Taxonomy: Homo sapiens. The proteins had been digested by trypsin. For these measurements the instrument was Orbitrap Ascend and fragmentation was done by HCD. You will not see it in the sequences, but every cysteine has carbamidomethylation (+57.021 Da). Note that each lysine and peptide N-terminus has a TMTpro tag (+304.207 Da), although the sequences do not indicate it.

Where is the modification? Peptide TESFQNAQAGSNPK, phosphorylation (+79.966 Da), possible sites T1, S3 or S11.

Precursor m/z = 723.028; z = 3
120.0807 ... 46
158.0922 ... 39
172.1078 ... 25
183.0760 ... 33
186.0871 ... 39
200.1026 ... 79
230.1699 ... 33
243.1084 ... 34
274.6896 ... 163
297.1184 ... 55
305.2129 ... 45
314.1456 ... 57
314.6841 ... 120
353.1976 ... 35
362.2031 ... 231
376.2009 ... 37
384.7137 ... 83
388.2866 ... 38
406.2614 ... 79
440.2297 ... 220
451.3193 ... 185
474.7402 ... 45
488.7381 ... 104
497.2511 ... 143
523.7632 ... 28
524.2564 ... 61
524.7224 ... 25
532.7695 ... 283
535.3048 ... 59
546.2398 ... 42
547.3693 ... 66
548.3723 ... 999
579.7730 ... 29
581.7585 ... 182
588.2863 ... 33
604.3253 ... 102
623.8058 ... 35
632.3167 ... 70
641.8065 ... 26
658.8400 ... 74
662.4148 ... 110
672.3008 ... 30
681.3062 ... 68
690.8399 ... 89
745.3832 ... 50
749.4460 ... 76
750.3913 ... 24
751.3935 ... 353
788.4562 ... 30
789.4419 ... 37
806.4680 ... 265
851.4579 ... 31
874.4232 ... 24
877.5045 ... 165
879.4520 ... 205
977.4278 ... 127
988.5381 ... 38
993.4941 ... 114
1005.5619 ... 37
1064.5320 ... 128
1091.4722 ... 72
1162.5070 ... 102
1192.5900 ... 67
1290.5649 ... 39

On the basis of b1 at 406.2614 and b2 at 535.3048, the site that fits is S3, not T1. The ions y5 at 806.4680, y6 at 877.5045 and b5 at 977.4278 fit S3 and not S11. The site turns out to be S3: TES[Phospho]FQNAQAGSNPK.

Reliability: 0.99
Interpreted peaks:
* 451.3193 = y1
* 548.3723 = y2
* 274.6896 = y2^2
* 662.4148 = y3
* 749.4460 = y4
* 806.4680 = y5
* 877.5045 = y6
* 1005.5619 = y7
* 406.2614 = b1
* 535.3048 = b2
* 977.4278 = b5
* 1091.4722 = b6
* 1162.5070 = b7
* 1290.5649 = b8
* 788.4562 = y5-H2O
* 789.4419 = y5-NH3
* 988.5381 = y7-NH3
* 604.3253 = b3-H3PO4
* 751.3935 = b4-H3PO4
* 879.4520 = b5-H3PO4
* 993.4941 = b6-H3PO4
* 1064.5320 = b7-H3PO4
* 1192.5900 = b8-H3PO4
* 158.0922 = int(NA-CO)
* 172.1078 = int(AQ-CO)
* 186.0871 = int(NA)
* 200.1026 = int(AQ)
* 243.1084 = int(QN)
* 314.1456 = int(QNA)
* 120.0807 = immonium F
* 305.2129 = whole tag